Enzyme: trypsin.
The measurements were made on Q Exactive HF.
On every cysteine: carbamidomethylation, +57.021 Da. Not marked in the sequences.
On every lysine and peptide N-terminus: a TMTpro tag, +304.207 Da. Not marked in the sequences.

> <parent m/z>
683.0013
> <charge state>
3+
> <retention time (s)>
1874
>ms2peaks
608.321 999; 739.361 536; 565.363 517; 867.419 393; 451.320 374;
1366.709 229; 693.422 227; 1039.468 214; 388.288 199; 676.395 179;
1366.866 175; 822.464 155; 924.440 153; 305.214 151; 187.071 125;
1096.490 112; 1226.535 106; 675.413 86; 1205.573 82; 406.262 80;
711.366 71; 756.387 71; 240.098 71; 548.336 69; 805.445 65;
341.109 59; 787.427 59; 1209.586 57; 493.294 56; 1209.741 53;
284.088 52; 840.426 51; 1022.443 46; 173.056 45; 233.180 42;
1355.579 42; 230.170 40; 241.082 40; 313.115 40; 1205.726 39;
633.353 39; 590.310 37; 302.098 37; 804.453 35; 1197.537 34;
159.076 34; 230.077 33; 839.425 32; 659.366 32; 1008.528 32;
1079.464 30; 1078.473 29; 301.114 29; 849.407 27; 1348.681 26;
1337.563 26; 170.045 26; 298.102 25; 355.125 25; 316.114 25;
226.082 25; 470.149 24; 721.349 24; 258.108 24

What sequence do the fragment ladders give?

For precursor m/z 683.0013 and charge 3+: neutral mass 2045.982 Da.

y ladder, starting at 19.018 for water plus a proton, read from the C-terminus:
y1 451.320: +432.302 = K(+304.21)
y2 565.363: +114.043 = N
y3 693.422: +128.059 = Q
y4 822.464: +129.042 = E
y 1008.528: +186.064 = a gap (could be W, or A + D, or E + G, in either order)
The last y ion falls 1038.46 short of MH+, which corresponds to an open gap

b ions in order from the N-terminus, measured from a proton (1.007):
b1 406.262: +405.255 = T with the terminal +304.21
b2 493.294: +87.032 = S
b3 608.321: +115.027 = D
b4 739.361: +131.040 = M
b5 867.419: +128.058 = Q
b6 924.440: +57.021 = G
b7 1039.468: +115.028 = D
b8 1096.490: +57.022 = G

Given the precursor mass, the b ion at 1096.490 and the y ion at 822.464 break bonds that are 129.04 apart: E

Peptide matched to the spectrum: TSDMQGDGEEQNK, computed mass 2045.982 Da.

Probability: 99%
Matched peaks:
y1	451.320
y2	565.363
y3	693.422
y4	822.464
y6	1008.528
b1	406.262
b2	493.294
b3	608.321
b4	739.361
b5	867.419
b6	924.440
b7	1039.468
b8	1096.490
y2-NH3	548.336
y3-H2O	675.413
y3-NH3	676.395
y4-H2O	804.453
y4-NH3	805.445
b3-H2O	590.310
b4-H2O	721.349
b5-H2O	849.407
b7-NH3	1022.443
b8-H2O	1078.473
b8-NH3	1079.464
a4	711.366
a5	839.425
GE-CO internal	159.076
GD internal	173.056
GE internal	187.071
GDG internal	230.077
EQ-H2O internal	240.098
EQ internal	258.108
DGE-H2O internal	284.088
GEE-H2O internal	298.102
QGD internal	301.114
DGE internal	302.098
GEE internal	316.114
tag ion	305.214